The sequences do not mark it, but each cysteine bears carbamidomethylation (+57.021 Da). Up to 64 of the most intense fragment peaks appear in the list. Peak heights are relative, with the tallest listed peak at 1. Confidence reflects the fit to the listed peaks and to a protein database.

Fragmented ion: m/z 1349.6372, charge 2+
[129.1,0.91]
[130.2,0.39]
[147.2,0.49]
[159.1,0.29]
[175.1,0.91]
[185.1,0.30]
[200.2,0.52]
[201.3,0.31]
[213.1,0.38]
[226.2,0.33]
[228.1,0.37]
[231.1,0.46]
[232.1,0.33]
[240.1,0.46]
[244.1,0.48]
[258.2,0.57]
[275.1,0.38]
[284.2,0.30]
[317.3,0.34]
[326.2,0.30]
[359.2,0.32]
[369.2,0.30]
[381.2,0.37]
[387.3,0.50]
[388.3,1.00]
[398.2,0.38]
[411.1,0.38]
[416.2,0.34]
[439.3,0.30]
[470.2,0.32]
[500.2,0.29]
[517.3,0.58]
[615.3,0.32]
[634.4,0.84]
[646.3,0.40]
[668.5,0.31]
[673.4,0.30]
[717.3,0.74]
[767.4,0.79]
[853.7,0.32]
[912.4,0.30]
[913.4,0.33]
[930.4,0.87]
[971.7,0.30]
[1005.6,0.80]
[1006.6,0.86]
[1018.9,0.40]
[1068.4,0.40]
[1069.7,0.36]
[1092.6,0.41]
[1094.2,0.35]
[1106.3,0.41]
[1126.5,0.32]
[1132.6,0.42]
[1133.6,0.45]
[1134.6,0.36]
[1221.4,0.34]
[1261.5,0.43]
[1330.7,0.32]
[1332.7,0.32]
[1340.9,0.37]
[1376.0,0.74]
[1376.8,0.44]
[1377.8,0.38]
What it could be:
1) WAEKHDYPVEIFDTSYAEEAGIK, probability 99%
Elemental formula: C124H176N28O40
Monoisotopic mass: 2697.2599 Da
Backbone bonds with an ion: 13 of 22
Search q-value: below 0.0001
Protein's organism: Mycolicibacterium smegmatis
Neutral mass: 2697.260 Da
Order not shown by the fragments: W1-A2, H5-D6, P8-V9, E10-I11, F12-Y16, G21-I22
Assigned peaks:
- y4, 388.3
- y1-H2O, 129.1
- b7, 930.4
- b5-H2O, 634.4
- b6, 767.4
- y7, 717.3
- y5, 517.3
- b2, 258.2
- b3, 387.3
- y1, 147.2
- y19++, 1092.6
- y6, 646.3
- parent-H2O++, 1340.9
- y21++, 1221.4
- y3, 317.3
- b7-NH3, 913.4
- a3, 359.2
- b9, 1126.5
- y12, 1330.7
- b7-H2O, 912.4
- b3-H2O, 369.2
- y5-NH3, 500.2

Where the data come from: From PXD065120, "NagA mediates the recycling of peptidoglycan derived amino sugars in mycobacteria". Organism of origin: Mycolicibacterium smegmatis. Experimental condition: material: whole cells; medium: Middlebrook 7H9; time: mid-exponential phase (OD600 0.8); genotype: wild type. For digestion, trypsin was used. The instrument was Orbitrap Fusion. Fragment masses are of low resolution, good to about 0.5 m/z.